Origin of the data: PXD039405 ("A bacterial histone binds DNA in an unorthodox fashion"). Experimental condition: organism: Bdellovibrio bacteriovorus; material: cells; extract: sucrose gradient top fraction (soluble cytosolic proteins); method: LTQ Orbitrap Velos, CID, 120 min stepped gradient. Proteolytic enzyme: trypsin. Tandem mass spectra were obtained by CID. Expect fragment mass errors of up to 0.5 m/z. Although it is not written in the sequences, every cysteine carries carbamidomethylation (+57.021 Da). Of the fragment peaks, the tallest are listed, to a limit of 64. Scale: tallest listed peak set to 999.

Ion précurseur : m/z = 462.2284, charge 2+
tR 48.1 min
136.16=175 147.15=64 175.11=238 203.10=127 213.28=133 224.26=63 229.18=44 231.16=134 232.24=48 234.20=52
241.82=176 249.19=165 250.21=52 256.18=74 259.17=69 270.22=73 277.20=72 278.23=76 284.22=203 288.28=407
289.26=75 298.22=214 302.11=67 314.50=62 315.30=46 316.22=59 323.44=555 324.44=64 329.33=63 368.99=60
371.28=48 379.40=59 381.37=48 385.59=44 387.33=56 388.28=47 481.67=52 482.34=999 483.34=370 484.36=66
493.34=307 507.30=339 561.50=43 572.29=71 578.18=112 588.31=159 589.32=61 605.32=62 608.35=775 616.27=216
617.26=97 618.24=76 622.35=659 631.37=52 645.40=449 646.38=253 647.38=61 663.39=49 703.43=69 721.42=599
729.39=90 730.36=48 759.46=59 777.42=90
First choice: DSLTTQMK (65%) / DSLTQTMK (5%) / something unlisted (30%)
Another sequence also explains some of the peaks.
Measured neutral mass: 922.442 Da
Fragment ions for the first candidate: 147.15 [y1] | 278.23 [y2] | 507.30 [y4] | 608.35 [y5] | 721.42 [y6] | 203.10 [b2] | 316.22 [b3] | 646.38 [b6] | 777.42 [b7] | 703.43 [y6-H2O] | 298.22 [b3-H2O] | 759.46 [b7-H2O] | 175.11 [a2] | 288.28 [a3] | 647.38 [b6 isotope]